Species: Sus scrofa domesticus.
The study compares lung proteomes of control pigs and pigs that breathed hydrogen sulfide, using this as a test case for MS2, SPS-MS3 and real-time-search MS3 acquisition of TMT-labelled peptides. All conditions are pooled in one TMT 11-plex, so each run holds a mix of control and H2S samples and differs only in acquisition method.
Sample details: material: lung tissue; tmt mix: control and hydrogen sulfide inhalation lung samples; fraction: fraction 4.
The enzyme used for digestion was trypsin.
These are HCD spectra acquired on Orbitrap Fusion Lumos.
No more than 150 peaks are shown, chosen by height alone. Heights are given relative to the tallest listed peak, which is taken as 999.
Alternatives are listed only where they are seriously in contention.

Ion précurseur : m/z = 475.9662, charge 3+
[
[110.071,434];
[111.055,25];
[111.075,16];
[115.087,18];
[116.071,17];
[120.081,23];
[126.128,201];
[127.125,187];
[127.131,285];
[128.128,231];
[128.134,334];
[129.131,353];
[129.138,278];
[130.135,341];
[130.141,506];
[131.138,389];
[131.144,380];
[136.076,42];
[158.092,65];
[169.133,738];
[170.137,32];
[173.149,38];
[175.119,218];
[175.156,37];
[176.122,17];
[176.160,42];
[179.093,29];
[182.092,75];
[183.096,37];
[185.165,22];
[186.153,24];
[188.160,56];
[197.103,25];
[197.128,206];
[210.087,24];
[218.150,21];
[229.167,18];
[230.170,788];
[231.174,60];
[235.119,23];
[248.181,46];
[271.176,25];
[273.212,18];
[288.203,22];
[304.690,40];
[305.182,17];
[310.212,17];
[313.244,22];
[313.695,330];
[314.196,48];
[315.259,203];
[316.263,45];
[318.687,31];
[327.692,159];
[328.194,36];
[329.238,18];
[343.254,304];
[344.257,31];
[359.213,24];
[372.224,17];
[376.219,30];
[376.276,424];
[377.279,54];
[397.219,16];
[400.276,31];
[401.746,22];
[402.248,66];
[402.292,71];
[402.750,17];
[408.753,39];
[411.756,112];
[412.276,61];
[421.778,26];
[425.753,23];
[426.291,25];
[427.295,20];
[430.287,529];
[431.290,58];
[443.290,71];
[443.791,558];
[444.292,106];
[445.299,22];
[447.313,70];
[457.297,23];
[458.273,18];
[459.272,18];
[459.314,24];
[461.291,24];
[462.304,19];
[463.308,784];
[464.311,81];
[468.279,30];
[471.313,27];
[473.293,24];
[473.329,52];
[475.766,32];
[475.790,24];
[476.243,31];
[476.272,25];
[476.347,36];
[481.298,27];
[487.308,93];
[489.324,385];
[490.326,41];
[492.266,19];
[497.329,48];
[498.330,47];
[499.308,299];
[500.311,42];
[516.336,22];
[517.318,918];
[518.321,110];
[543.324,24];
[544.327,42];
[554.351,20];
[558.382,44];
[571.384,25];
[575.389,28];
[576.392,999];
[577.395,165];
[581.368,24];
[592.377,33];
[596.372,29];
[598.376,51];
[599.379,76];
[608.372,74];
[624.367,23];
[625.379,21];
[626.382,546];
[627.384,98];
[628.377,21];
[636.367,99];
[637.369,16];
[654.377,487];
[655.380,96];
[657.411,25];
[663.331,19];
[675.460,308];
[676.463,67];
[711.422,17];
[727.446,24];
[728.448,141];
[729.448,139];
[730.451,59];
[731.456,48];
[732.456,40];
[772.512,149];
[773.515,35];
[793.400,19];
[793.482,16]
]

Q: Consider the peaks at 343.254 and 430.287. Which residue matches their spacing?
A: The peaks are 87.033 apart, matching serine (S) with residue mass 87.032.

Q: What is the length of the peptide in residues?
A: Residues: 9.

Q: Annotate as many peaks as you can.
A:
ion	m/z
y1 +K[TMT6plex]	376.28
y2 +S	463.31
y3 +L	576.39
y4 +V	675.46
y5 +P	772.51
b1 +[TMT6plex]-L	343.25
b2 +S	430.29
b3 +S	517.32
b4 +H	654.38
b4++	327.69
b5++ +P	376.22
b6++ +V	425.75
y2-H2O	445.30
y3-H2O	558.38
b2-H2O	412.28
b3-H2O	499.31
b4-H2O	636.37
b4-H2O++	318.69
b7-H2O++	473.29
a1	315.26
a2	402.29
a3	489.32
a4	626.38
PV-CO internal	169.13
PV internal	197.13
HP internal	235.12
PVL internal	310.21
imm(H)	110.07
tag ion	230.17
reporter	126.13
reporter	127.13
reporter	127.13
reporter	128.13
reporter	128.13
reporter	129.13
reporter	129.14
reporter	130.14
reporter	130.14
reporter	131.14
reporter	131.14
imm(H) isotope	111.08
PV-CO internal isotope	170.14
tag ion isotope	231.17
a1 isotope	316.26
b4++ isotope	328.19
b1 isotope	344.26
y1 isotope	377.28
b2 isotope	431.29
y2 isotope	464.31
a3 isotope	490.33
b3-H2O isotope	500.31
b3 isotope	518.32
y3 isotope	577.40
a4 isotope	627.38
b4-H2O isotope	637.37
b4 isotope	655.38
y4 isotope	676.46
y5 isotope	773.52

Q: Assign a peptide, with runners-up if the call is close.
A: [TMT6plex]-LSSHPVLSK[TMT6plex]
Conf.: confident, 99%

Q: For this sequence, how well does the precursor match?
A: The theoretical value, m/z 475.9658, yields a relative error of +0.8 ppm.